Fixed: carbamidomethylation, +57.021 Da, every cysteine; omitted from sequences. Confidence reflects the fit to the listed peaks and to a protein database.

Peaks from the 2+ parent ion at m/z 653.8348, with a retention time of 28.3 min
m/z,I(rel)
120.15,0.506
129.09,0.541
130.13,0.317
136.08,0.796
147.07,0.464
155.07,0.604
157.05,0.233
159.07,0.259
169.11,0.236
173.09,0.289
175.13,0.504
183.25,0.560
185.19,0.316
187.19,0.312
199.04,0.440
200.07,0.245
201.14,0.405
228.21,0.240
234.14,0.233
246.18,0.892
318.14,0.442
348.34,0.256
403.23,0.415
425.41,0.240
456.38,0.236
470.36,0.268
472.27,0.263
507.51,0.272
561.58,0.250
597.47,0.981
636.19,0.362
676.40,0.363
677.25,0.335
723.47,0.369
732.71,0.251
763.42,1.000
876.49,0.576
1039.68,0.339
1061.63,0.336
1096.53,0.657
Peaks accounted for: imm(Y) (136.08), y1 (175.13), a2 (183.25), y2-H2O (228.21), y2 (246.18), y11++ (597.47), y6 (676.40), y7 (763.42), y8 (876.49), y9 (1039.68), b10 (1061.63), y10 (1096.53)
Candidate peptides:
1. IPGYISSEVDAR 99%
Mods: none
Monoisotopic mass: 1305.6565 Da
Error: -1.1 ppm
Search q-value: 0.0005
Order not fixed by the main ion series: S7-D10

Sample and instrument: Organism: Buchnera aphidicola str. APS (Acyrthosiphon pisum). Buchnera cells isolated from pea aphids, lysed (lysozyme, EDTA, Triton, DNase), pH 10, 5000g spins, 30,000g pellet in TET buffer; SDS-PAGE bands excised; C18 nanoLC-MS/MS on Orbitrap Fusion, HCD; SEQUEST/Proteome Discoverer. Experimental condition: strain: APS (symbiont of Acyrthosiphon pisum); material: Buchnera cells isolated from pea aphids; host: Acyrthosiphon pisum line LSR1, 4th instar. Proteolytic enzyme: trypsin. Data acquired on Orbitrap Fusion. Fragments were measured at unit resolution, so match them within 0.5 m/z.